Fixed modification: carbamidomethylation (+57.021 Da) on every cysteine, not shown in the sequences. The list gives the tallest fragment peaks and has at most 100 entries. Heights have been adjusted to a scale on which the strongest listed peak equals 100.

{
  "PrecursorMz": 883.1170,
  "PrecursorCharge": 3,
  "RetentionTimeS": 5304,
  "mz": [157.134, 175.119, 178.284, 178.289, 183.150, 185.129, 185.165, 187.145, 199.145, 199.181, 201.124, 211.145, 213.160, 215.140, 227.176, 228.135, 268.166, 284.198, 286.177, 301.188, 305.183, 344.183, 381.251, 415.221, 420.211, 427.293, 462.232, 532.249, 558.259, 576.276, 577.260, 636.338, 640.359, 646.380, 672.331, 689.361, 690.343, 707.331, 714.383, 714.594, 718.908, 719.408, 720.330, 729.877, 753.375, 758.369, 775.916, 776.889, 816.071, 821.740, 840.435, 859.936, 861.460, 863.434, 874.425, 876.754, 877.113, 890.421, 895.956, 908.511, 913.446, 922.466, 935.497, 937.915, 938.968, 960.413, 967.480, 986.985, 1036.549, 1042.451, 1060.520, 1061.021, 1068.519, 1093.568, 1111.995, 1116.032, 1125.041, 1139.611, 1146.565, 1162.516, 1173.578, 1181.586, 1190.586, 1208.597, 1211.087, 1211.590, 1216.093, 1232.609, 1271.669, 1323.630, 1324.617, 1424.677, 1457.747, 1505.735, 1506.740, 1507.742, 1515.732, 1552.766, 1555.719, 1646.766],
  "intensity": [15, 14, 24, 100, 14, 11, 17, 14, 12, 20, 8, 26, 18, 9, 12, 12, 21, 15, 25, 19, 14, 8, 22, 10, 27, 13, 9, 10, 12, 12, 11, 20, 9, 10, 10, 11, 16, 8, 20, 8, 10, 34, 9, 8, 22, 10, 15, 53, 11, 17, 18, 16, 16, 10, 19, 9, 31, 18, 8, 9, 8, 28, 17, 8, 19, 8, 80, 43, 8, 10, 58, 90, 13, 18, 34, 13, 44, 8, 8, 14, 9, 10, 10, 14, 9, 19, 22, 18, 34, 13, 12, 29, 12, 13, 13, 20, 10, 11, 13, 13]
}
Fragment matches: 305.183 = y(3) +GTK, 420.211 = y(4) +N[Deamidated], 646.380 = y(6) +II, 908.511 = y(8) +YV, 1271.669 = y(11) +PEH, 636.338 = y(11)²⁺, 1457.747 = y(12) +W, 859.936 = y(14)²⁺ +FN, 938.968 = y(16)²⁺ +SA, 967.480 = y(17)²⁺ +G, 1060.520 = y(18)²⁺ +W, 1125.041 = y(19)²⁺ +E, 1181.586 = y(20)²⁺ +L, 821.740 = y(21)³⁺ +T, 185.129 = b(2) +LA, 286.177 = b(3) +T, 714.383 = b(6) +LEW, 1190.586 = b(11), 1116.032 = y(19)-H2O²⁺, 268.166 = b(3)-H2O, 381.251 = b(4)-H2O, 840.435 = b(8)-H2O, 157.134 = a(2), 877.113 = precursor-H2O³⁺, 344.183 = int(TLE), 415.221 = int(ATLE), 1061.021 = y(18)²⁺ M+1
ID: LATLEWGSAFNWPEHYVIIN[Deamidated]GTK
Conf.: very strong
Error: +6.5 ppm
Share of listed intensity explained: 36%
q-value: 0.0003
Order not shown by the fragments: L1-A2, S8-A9, F10-N11, P13-H15, Y16-V17, G21-K23

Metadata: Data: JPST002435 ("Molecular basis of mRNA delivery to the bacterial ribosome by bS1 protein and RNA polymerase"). The sample is from Escherichia coli. The study examines how the 30S ribosomal subunit is recruited to mRNAs by ribosomal protein bS1 and RNA polymerase, combining cryo-EM, single-molecule fluorescence and whole-cell cross-linking mass spectrometry. These runs are peptide size-exclusion fractions of one cross-linked E. coli sample enriched by RNA polymerase (RpoB) pull-down, each injected once or twice. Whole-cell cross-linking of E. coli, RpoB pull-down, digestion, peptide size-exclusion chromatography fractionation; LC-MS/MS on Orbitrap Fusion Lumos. Conditions of this sample: fraction: peptide SEC fraction 8. The digestion used trypsin. The instrument was Orbitrap Fusion Lumos, and the fragmentation method was HCD.